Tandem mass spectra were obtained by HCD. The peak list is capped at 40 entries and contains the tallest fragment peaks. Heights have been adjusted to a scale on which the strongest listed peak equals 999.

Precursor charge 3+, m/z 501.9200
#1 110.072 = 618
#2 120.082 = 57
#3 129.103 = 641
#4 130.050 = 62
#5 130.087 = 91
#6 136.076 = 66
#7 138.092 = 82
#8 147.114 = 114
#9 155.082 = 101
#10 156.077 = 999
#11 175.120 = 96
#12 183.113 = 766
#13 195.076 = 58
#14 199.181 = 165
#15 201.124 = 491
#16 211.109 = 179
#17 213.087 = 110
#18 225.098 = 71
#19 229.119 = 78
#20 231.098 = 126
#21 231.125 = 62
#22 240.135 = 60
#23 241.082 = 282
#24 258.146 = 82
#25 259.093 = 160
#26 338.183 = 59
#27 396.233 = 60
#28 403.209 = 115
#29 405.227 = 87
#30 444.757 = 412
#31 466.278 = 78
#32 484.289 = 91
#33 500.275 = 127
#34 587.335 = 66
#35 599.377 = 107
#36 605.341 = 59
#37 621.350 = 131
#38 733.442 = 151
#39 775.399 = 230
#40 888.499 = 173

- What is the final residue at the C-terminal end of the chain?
  Histidine, H.

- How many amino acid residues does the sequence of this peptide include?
  Residues: 13.

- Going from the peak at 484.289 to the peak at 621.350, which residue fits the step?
  The peaks are 137.061 apart, matching histidine (H) with residue mass 137.059.

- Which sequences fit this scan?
  EVEEEPGIHSLKH
Probability correct: 0.99

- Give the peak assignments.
  156.08 = y(1), 484.29 = y(4), 621.35 = y(5), 396.23 = y(7)++, 888.50 = y(8), 444.76 = y(8)++, 229.12 = b(2), 466.28 = y(4)-H2O, 500.28 = y(9)-H2O++, 211.11 = b(2)-H2O, 201.12 = a(2), 155.08 = int. PG, 225.10 = int. HS, 231.10 = int. EE-CO, 241.08 = int. EE-H2O, 259.09 = int. EE, 338.18 = int. IHS, 405.23 = int. PGIH, 605.34 = int. PGIHSL, 110.07 = immonium H